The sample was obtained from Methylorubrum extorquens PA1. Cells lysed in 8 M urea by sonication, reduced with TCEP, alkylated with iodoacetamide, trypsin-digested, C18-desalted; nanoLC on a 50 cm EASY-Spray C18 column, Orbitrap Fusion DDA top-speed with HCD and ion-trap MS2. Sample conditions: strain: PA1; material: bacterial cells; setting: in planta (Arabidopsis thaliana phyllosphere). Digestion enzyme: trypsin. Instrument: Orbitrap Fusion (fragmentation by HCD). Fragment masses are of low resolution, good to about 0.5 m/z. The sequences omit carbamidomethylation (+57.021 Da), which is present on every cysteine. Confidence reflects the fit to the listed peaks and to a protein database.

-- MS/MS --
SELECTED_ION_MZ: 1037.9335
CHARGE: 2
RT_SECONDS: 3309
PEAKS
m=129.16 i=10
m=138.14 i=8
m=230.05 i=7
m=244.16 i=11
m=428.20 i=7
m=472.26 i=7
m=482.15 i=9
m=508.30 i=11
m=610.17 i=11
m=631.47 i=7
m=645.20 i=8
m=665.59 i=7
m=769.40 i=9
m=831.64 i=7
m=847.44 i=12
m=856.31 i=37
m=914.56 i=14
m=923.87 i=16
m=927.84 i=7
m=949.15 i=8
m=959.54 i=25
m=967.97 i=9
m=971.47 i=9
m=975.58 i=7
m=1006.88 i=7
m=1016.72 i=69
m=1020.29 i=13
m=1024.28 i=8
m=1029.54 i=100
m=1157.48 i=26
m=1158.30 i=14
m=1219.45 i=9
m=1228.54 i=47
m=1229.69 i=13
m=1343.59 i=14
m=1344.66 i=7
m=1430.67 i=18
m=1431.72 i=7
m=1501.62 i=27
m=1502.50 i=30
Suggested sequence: (carb)-DATDKASDAWDSASEYGSR
Conf.: medium
Could also be: none in contention
Measured neutral mass: 2073.852 Da
Assigned peaks:
482.15 → y4
769.40 → y7
856.31 → y8
971.47 → y9
1157.48 → y10
1228.54 → y11
1343.59 → y12
1430.67 → y13
1501.62 → y14
923.87 → y17++
230.05 → b2
645.20 → b6
847.44 → b8
1219.45 → b11
610.17 → b11++
244.16 → y2-H2O
914.56 → y17-H2O++
428.20 → b4-H2O
1158.30 → y10 iso1
1229.69 → y11 iso1
1344.66 → y12 iso1
1431.72 → y13 iso1
1502.50 → y14 iso1